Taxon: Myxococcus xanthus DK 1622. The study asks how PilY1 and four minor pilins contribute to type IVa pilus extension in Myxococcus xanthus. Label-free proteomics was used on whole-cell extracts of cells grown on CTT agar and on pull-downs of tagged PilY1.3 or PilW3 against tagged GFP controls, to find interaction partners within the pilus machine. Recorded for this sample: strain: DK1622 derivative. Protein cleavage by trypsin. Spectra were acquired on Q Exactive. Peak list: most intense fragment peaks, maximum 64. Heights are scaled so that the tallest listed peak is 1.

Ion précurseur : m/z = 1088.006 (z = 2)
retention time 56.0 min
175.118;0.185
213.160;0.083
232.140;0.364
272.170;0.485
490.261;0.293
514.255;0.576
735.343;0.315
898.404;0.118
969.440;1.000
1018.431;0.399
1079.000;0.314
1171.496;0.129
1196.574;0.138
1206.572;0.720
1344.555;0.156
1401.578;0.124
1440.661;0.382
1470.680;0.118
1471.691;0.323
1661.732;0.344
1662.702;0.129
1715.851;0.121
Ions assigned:
y1: 175.118
y2: 232.140
y6: 735.343
y7: 898.404
y8: 969.440
y10: 1171.496
y12: 1401.578
y14: 1661.732
b4: 514.255
b10: 1206.572
b12: 1440.661
prec-H2O++: 1079.000
Best candidate: LREDLFTESDAYPNYEGR
Conf.: very likely
PTMs: none
Elemental formula: C95H139N25O34
Theoretical neutral mass: 2173.9916 Da
Backbone bonds with an ion: 8 of 17
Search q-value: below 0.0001
Protein match: PrkA AAA domain-containing protein (MXAN_4046, Q1D548)